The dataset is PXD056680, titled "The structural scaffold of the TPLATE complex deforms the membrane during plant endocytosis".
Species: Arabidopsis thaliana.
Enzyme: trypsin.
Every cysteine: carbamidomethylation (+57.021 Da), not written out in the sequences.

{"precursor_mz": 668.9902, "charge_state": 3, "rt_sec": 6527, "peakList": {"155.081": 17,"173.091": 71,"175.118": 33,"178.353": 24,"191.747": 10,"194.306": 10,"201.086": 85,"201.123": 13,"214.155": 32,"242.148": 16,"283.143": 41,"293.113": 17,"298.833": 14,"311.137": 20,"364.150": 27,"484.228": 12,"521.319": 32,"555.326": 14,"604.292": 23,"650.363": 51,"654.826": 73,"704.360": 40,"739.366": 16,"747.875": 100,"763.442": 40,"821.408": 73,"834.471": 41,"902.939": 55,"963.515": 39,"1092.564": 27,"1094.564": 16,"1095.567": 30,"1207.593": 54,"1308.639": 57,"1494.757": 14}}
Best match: AEYFSVTDEEALEAFKR - very strong, 99%
Mods: none | Theoretical neutral mass: 2003.9476 Da | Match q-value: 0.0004 | Order not fixed by the main ion series: A1-E2, A14-K16
Annotated peaks: 747.875 y13++, 201.086 b2, 821.408 y14++, 654.826 y11++, 173.091 a2, 1308.639 y11, 902.939 y15++, 1207.593 y10, 650.363 y5, 283.143 int(YF-CO), 834.471 y7, 704.360 y12++, 763.442 y6, 963.515 y8, 175.118 y1, 521.319 y4, 364.150 b3, 1092.564 y9, 604.292 y10++, 311.137 int(YF), 293.113 int(EY), 739.366 y13-NH3++, 1494.757 y13, 201.123 int(VT)